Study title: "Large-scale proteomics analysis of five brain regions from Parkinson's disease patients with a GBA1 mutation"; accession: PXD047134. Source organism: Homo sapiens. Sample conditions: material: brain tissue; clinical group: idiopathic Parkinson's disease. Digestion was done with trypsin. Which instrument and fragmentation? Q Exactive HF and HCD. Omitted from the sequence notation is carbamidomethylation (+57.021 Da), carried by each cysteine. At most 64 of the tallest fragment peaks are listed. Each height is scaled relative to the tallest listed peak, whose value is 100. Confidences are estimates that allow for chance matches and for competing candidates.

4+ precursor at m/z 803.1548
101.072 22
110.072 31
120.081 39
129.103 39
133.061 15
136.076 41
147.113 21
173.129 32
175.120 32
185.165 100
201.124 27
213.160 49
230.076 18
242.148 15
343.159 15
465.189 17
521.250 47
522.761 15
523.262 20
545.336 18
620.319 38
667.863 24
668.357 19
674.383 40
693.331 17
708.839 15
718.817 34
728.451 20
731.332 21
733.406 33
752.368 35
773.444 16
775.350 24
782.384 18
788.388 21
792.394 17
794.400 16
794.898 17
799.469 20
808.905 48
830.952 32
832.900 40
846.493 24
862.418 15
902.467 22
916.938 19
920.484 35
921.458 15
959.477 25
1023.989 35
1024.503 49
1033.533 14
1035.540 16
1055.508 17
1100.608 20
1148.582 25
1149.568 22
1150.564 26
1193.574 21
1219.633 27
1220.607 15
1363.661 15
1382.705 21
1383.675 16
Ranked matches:
#1 DRFEDHEIEGAHLPALTKDDFVELGVTR - 0.90
Molecular formula: C141H217N39O47; Calculated monoisotopic mass: 3208.5789 Da; Share of listed intensity explained: 19%; Cleavages seen: 9 of 27; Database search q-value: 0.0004; Protein: SH3 and multiple ankyrin repeat domains protein 3 (SHANK3, Q9BYB0); Residues: 1762-1789; Residues whose order the peaks leave open: D1-E7, I8-H12, P14-K18, D20-F21, L24-T27
Peak identities:
101.072 22 ?
110.072 31 immonium H
120.081 39 immonium F
129.103 39 ?
133.061 15 ?
136.076 41 ?
147.113 21 ?
173.129 32 ?
175.120 32 y1
185.165 100 ?
201.124 27 ?
213.160 49 ?
230.076 18 ?
242.148 15 ?
343.159 15 ?
465.189 17 b7^2
521.250 47 ?
522.761 15 ?
523.262 20 ?
545.336 18 y5
620.319 38 ?
667.863 24 ?
668.357 19 ?
674.383 40 y6
693.331 17 ?
708.839 15 ?
718.817 34 b12^2
728.451 20 ?
731.332 21 ?
733.406 33 ?
752.368 35 ?
773.444 16 y7
775.350 24 b13^2
782.384 18 ?
788.388 21 ?
792.394 17 ?
794.400 16 ?
794.898 17 ?
799.469 20 ?
808.905 48 ?
830.952 32 y15^2
832.900 40 ?
846.493 24 ?
862.418 15 ?
902.467 22 ?
916.938 19 ?
920.484 35 ?
921.458 15 ?
959.477 25 ?
1023.989 35 ?
1024.503 49 ?
1033.533 14 ?
1035.540 16 y9
1055.508 17 ?
1100.608 20 ?
1148.582 25 ?
1149.568 22 ?
1150.564 26 y10
1193.574 21 ?
1219.633 27 ?
1220.607 15 ?
1363.661 15 ?
1382.705 21 ?
1383.675 16 ?